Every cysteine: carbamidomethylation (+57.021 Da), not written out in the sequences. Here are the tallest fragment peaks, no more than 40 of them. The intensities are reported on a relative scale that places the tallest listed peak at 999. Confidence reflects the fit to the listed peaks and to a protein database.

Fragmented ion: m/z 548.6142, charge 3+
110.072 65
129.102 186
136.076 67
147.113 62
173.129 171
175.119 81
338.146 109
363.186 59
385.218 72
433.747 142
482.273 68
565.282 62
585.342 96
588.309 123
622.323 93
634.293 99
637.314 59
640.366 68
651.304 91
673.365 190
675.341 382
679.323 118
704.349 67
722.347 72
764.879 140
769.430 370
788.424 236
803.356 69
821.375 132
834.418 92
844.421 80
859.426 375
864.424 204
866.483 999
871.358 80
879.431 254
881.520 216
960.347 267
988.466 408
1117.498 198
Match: SLEAHVQSLNTTSEK (0.99)
Modified residues: none; Formula: C68H114N20O27; Monoisotopic mass: 1642.8162 Da; Precursor error: +2.8 ppm; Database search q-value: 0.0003; From protein: Uncharacterized protein (PPAR00522_LOCUS6785, A0A7S0UZK1); Observed mass: 1642.821 Da
Fragment ions: imm. H = 110.072 | y1-H2O = 129.102 | y1 = 147.113 | a2 = 173.129 | y3 = 363.186 | y5 = 565.282 | y11++ = 622.323 | y6 = 679.323 | y13++ = 722.347 | b8-H2O = 834.418 | y8 = 879.431

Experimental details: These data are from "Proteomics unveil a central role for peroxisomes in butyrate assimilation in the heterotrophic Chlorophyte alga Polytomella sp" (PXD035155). The sample was taken from Polytomella sp. SAG 198.80. Sample conditions: strain: SAG 198.80; material: cells; medium: HBP medium with butyrate (1 gC/L); time: exponential growth phase. The peptides result from digestion with trypsin. The instrument in this experiment was Q Exactive HF.